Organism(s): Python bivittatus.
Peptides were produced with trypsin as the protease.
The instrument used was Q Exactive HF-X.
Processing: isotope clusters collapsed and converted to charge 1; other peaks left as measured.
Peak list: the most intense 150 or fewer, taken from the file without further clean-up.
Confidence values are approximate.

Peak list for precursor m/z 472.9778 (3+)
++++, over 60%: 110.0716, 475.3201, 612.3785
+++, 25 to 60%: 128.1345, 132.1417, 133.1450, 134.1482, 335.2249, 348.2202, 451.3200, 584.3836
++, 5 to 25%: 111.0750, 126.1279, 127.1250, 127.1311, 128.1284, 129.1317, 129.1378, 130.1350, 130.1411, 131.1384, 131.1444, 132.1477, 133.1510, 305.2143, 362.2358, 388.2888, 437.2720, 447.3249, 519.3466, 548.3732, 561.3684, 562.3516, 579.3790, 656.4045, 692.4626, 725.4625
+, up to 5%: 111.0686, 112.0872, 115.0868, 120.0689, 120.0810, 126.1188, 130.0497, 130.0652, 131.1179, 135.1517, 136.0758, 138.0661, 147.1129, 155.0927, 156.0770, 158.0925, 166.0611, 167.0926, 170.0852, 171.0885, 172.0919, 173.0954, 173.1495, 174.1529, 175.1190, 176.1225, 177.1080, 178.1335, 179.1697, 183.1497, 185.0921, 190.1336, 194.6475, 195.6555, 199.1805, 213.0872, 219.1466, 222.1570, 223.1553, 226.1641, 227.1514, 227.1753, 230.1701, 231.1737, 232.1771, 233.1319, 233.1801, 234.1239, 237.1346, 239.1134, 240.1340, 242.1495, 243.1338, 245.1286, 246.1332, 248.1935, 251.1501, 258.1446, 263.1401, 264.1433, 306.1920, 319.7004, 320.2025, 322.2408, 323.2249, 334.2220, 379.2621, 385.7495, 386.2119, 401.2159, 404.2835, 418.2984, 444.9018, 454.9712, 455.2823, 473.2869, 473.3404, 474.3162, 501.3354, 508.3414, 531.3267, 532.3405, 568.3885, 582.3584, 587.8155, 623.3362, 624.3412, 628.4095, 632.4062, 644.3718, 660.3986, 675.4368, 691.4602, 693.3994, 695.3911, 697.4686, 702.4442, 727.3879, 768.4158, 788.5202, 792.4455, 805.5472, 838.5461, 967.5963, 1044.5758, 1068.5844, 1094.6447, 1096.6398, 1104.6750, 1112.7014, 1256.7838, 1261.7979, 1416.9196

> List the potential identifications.
[TMTpro]-GLHILQK[TMTpro] [99%]

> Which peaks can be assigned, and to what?
b3 612.3785, imm H 110.0716, b2 475.3201, tag reporter 134.1482, tag reporter 128.1345, tag reporter 133.1450, a3 584.3836, y1 451.3200, tag reporter 132.1417, tag reporter 129.1378, y3 692.4626, tag reporter 128.1284, tag reporter 129.1317, tag reporter 131.1384, y2 579.3790, tag reporter 127.1250, tag reporter 133.1510, tag reporter 130.1411, tag reporter 127.1311, tag reporter 132.1477, tag reporter 131.1444, y2-NH3 562.3516, tag reporter 130.1350, cleaved tag 305.2143, a2 447.3249, b4 725.4625, tag reporter 126.1279, b1 362.2358, y2-H2O 561.3684, imm H iso1 111.0750, a4 697.4686, y4 805.5472, int(IL-CO) 199.1805, int(LH) 251.1501, int(LH-CO) 223.1553, b5 838.5461, parent 1416.9196, int(LQ) 242.1495, y3-NH3 675.4368, int(IL) 227.1753, tag reporter 135.1517, y1^2 226.1641, tag reporter 126.1188, y4-NH3 788.5202